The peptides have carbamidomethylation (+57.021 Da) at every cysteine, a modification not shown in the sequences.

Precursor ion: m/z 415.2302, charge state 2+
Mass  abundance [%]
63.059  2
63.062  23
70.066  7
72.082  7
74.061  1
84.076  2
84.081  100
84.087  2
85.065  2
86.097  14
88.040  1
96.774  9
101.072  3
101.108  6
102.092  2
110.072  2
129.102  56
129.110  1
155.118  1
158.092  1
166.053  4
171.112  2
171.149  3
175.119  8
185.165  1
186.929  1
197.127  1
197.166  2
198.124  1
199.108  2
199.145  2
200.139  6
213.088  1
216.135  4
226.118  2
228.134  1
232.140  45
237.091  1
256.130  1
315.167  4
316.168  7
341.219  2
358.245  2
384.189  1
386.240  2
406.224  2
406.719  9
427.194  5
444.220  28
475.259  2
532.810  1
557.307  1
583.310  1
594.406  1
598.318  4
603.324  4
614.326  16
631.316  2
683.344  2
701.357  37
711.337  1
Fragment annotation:
70.07 Imm-P
84.08 Imm-K-NH3
86.10 Imm-L/I
88.04 Imm-D
101.11 a1
158.09 y1-NH3
171.11 GL internal
175.12 y1
198.12 b2-H2O
199.11 b2-NH3
213.09 PD internal
216.14 b2
232.14 y2
256.13 b3-NH3
358.25 a4
386.24 b4
406.22 precursor-H2O 2+
406.72 precursor-NH3 2+
427.19 y4-NH3
444.22 y4
557.31 y5
598.32 b6
614.33 y6
683.34 y7-H2O
701.36 y7
Best match: KSGLPDGR, probability 0.99
Mods: none | Chemical formula: C34H60N12O12 | Precursor mass error: +0.6 ppm | Explained intensity: 65% | Bonds covered: 6 of 7 | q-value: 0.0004 | Precursor neutral mass: 828.446 Da

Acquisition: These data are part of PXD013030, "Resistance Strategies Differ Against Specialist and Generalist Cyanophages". Sample conditions: organism: Synechococcus; treatment: cyanophage infection. The protease used was trypsin. The instrument in this experiment was Q Exactive; ions were fragmented by HCD.